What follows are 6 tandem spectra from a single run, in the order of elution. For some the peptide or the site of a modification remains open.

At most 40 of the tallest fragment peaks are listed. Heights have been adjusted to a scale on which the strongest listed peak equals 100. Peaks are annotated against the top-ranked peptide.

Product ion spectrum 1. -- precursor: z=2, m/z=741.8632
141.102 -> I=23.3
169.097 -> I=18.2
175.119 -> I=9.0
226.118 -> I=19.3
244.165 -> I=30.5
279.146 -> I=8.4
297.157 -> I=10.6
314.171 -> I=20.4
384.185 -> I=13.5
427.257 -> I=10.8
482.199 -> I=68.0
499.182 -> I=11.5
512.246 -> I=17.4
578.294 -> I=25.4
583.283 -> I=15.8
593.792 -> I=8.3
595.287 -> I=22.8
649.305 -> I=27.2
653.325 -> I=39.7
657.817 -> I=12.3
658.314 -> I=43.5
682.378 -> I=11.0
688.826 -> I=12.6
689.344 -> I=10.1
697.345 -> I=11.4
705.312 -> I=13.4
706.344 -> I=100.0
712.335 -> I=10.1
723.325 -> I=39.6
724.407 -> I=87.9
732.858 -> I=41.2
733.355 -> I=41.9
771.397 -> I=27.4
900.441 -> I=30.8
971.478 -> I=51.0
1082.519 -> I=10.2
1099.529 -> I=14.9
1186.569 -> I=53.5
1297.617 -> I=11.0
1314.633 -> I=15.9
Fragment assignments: y12^2 706.344; y10 1186.569; y8 971.478; y5 658.314; precursor-17^2 733.355; precursor-18^2 732.858; y7 900.441; y6 771.397; y11-17^2 649.305; a2 141.102; int(AEI) 314.171; int(PQ) 226.118; b2 169.097; b5 512.246; y11 1314.633; b6 583.283; y9 1099.529; b4 384.185; y11^2 657.817; y12-18^2 697.345; b3 297.157; y9-17 1082.519; b3-18 279.146; y10^2 593.792
What it could be: {"APQSQAEISEH(+57.02)TK": 0.55, "APQSQAEISE(+57.02)HTK": 0.15, "something else": 0.30}
These differ only in where the modification sits.

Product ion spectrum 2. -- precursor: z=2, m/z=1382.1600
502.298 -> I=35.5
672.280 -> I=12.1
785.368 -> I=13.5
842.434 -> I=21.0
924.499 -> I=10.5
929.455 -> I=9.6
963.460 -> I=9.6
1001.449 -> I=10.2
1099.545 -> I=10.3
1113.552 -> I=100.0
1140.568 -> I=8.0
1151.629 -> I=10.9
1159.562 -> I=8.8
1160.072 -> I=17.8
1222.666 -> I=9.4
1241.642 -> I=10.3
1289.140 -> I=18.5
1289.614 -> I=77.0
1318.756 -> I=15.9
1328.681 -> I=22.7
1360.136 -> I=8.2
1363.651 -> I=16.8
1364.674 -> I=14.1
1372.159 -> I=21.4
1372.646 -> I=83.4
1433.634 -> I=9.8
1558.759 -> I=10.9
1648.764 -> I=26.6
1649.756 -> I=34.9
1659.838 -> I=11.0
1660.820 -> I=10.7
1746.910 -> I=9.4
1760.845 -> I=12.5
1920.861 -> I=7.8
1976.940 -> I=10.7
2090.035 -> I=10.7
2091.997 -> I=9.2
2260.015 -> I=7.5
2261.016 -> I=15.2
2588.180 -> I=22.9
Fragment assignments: y10 1113.552; precursor-17^2 1372.646; y4 502.298; b16 isotope 1649.756; b16 1648.764; y12 1328.681; precursor-18^2 1372.159; y7 842.434; y21^2 isotope 1160.072; b22 isotope 2261.016; b8 785.368; y16 1760.845; b7 672.280; y15 1659.838; y14 1558.759; y19 2090.035; y18 1976.940; y11 1241.642; b10 1001.449; b14 1433.634; y8 929.455; y21^2 1159.562; b22 2260.015
What it could be: {"SPGSDVELSETTTESKPSSPQDLVDR picked at isotope +2": 0.90}

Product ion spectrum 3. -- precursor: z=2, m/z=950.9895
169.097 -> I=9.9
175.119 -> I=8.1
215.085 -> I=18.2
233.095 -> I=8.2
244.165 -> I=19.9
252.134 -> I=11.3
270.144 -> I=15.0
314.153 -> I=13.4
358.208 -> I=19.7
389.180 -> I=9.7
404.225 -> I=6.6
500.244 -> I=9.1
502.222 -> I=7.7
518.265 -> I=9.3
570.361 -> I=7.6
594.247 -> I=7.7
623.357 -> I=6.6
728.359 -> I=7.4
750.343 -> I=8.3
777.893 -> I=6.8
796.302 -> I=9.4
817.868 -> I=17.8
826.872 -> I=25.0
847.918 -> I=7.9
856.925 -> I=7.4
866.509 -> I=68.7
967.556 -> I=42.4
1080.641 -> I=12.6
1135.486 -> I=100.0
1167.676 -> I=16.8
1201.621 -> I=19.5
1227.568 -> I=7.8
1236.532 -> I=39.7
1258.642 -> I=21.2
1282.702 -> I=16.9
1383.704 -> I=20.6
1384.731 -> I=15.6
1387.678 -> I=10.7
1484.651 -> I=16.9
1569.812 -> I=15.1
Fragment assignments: y8 866.509; y9 967.556; y2 244.165; y3 358.208; b2-18 215.085; y12 1282.702; y11 1167.676; y15 1569.812; int(TPA) 270.144; b3-18 314.153; y10 1080.641; int(TPA-18) 252.134; b2 233.095; y5 570.361
What it could be: {"MTVGETDSLTPAQLVNPK": 0.99}

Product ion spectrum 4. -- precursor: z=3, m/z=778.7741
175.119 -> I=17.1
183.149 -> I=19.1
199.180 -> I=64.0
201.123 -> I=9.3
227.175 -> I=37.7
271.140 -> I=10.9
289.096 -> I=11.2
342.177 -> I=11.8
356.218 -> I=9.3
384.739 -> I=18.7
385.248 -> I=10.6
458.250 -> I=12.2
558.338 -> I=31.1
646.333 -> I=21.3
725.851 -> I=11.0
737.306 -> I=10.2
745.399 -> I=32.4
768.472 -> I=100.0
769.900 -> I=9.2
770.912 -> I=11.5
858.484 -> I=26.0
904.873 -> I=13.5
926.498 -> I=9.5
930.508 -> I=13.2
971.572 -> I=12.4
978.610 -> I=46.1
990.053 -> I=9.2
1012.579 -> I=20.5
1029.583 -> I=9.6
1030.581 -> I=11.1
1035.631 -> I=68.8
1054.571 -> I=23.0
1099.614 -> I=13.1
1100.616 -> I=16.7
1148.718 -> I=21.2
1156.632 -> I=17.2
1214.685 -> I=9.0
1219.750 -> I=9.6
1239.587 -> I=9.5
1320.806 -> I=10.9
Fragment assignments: y6 768.472; y9 1035.631; a2 199.180; y8 978.610; b2 227.175; y4 558.338; y20^2 1054.571; y10 1148.718; y6^2 384.739; y1 175.119; y12 1320.806; y11 1219.750; b3 356.218; y19^2 990.053
What it could be: {"IIETADQTAATAIGPIPLPTK(+57.02)R": 0.40, "something else": 0.60}

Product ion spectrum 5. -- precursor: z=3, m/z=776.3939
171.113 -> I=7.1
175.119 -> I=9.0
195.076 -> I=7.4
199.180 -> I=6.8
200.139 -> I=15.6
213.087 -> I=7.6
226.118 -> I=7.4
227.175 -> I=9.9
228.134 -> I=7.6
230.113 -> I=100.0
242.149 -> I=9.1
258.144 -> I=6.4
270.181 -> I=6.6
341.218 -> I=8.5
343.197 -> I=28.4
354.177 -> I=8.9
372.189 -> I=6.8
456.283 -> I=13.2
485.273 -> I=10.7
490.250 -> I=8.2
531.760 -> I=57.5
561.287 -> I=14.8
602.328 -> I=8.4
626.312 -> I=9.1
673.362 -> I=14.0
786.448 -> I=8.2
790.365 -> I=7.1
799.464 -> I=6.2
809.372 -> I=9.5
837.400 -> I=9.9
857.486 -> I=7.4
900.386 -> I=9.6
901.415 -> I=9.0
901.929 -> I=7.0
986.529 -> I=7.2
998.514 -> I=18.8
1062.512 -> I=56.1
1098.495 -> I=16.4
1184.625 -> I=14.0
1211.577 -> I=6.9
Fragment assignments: b2 230.113; y9^2 531.760; y9 1062.512; b3 343.197; y9-64 998.514; b4 456.283; y7 837.400; int(LI) 227.175; int(QL) 242.149; y4 490.250; b2-17 213.087; int(PQ) 226.118; int(LI-28) 199.180; y2-18 258.144
What it could be: {"TQLILETFDTTPQM(+15.99)TVDVEK picked at isotope +2": 0.90}

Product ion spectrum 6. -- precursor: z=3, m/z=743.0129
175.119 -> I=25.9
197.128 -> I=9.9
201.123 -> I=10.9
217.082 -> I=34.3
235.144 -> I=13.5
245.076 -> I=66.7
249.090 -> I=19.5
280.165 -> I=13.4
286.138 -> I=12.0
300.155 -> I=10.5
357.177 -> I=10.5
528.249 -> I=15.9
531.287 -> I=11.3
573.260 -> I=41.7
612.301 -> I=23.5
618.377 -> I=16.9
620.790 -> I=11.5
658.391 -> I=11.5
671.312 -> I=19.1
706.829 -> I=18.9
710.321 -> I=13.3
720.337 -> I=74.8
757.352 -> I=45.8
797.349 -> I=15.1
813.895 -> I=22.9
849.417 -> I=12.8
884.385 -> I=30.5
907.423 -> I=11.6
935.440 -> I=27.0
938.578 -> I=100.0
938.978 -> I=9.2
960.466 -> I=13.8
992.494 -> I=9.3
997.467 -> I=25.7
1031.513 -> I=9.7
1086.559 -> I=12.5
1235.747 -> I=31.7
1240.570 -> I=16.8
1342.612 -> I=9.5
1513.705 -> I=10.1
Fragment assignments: b2 245.076; y14^2 757.352; y5 573.260; a2 217.082; y8 884.385; y18^2 935.440; y1 175.119; y9 997.467; y15^2 813.895; y12^2 671.312; y13^2 706.829; y11 1240.570; y7 797.349; y6 710.321; y16^2 849.417; int(LGN(+0.98)) 286.138; y11^2 620.790; int(LS) 201.123; int(ELG) 300.155; int(LGN(+0.98)A) 357.177; y14 1513.705
What it could be: {"DELGN(+0.98)AITATGWLSSHPEGDR": 0.95}

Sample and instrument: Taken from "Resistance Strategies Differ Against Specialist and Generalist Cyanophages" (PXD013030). Proteins were cut into peptides with trypsin. These are HCD spectra acquired on Q Exactive.